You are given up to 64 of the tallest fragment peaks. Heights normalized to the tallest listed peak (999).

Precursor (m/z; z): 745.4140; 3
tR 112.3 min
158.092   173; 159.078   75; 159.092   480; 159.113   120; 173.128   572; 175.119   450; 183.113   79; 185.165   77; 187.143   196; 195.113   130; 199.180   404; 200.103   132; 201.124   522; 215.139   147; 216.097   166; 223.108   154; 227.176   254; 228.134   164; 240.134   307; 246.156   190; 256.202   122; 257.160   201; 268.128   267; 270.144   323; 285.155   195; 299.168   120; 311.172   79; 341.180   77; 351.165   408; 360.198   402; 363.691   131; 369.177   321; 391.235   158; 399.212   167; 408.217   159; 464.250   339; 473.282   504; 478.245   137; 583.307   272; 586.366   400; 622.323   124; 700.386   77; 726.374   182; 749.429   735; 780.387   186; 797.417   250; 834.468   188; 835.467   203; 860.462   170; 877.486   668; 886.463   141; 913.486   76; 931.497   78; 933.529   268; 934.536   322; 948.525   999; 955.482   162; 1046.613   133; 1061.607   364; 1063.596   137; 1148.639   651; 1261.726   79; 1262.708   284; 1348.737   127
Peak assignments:
175.119  y1
246.156  y2
360.198  y3
473.282  y4
586.366  y5
749.429  y6
877.486  y7
948.525  y8
1061.607  y9
1148.639  y10
1261.726  y11
285.155  b2
886.463  b9
860.462  y7-NH3
931.497  y8-NH3
268.128  b2-NH3
369.177  b3-NH3
583.307  b5-NH3
726.374  b7-H2O
797.417  b8-H2O
955.482  b10-H2O
158.092  a1
257.160  a2
159.078  int. TG
173.128  int. VT-CO
183.113  int. VT-H2O
187.143  int. TI-CO
199.180  int. LI-CO
200.103  int. AQ
201.124  int. VT
215.139  int. TI
216.097  int. GSA
227.176  int. LI
228.134  int. IN
299.168  int. INA
Potential peptides:
1. (+57.02)-QVTITGSAASISLAQYLINAR | speculative, 30%
Observed mass: 2233.220 Da

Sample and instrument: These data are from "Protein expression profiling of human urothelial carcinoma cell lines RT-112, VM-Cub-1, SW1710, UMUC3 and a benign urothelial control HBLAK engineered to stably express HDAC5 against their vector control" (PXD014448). Source organism: Homo sapiens. Sample conditions: strain: SW1710; material: cultured cells; genotype: HDAC5 overexpression (lentiviral); health: urothelial carcinoma; medium: DMEM GlutaMAX with 10% fetal calf serum. Proteins were proteolysed with trypsin. Setup: Q Exactive, HCD.